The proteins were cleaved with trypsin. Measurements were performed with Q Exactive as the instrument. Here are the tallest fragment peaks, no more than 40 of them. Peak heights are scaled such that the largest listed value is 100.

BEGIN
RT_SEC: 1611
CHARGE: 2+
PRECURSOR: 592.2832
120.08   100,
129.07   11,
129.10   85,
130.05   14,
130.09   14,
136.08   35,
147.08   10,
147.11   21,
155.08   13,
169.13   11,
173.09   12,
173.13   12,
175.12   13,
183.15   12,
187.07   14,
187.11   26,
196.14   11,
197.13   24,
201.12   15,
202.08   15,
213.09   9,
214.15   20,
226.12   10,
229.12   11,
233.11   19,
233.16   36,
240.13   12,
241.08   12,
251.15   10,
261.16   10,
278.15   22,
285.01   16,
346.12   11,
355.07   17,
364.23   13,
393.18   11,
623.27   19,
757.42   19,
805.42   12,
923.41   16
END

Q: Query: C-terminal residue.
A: Lysine (K)

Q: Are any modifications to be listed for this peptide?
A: Negative.

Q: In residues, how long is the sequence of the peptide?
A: The peptide has 10 residues.

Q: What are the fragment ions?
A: imm. F = 120.08 | y1-H2O = 129.10 | a2 = 233.16 | y2 = 278.15 | y1 = 147.11 | y5 = 623.27 | y8 = 923.41 | y1-NH3 = 130.09 | TED internal = 346.12 | y3 = 393.18 | b2 = 261.16

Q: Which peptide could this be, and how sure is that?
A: IFSNVTEDMK (90%)

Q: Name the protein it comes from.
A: Aldehyde dehydrogenase (ALTA10, P42041, Alternaria alternata), residues 381 to 390; the same sequence is also encoded elsewhere (other genes: 4).